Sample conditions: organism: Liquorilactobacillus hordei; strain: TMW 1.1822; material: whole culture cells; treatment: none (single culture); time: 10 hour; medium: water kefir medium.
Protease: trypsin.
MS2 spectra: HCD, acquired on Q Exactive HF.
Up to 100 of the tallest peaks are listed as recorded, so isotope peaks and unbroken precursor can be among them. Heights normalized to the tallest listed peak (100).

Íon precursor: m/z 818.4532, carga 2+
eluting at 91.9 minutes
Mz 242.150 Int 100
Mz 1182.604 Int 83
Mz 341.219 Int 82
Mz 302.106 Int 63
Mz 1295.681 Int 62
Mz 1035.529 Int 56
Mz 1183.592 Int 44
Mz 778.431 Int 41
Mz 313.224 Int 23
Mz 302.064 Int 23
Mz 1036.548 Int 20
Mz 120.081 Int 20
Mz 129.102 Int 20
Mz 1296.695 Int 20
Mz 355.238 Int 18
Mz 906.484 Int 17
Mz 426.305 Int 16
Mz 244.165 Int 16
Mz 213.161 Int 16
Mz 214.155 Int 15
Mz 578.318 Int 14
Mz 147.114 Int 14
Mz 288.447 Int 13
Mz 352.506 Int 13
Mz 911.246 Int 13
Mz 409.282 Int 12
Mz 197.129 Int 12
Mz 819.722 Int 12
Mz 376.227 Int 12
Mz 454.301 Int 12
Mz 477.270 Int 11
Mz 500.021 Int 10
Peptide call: AGIVLFEQSLTTTQK (firm)
Mods: none; Molecular formula: C73H122N18O24; Calculated mass: 1634.8879 Da; Bond coverage: 9 of 14; From protein: Phenazine biosynthesis protein PhzF (BSQ49_05750, A0A3S6QP23); Residues: 21-35; Taxon: Liquorilactobacillus hordei; Order not shown by the fragments: A1-I3, S9-L10, T12-Q14
Peak assignments: imm F (120.081), y1-18 (129.102), y1 (147.114), int IV (213.161), a3 (214.155), b3 (242.150), a4 (313.224), b4 (341.219), a5 (426.305), b5 (454.301), y4 (477.270), y5 (578.318), y7 (778.431), y8 (906.484), y9 (1035.529), y10 (1182.604), y11 (1295.681), y11 13C (1296.695)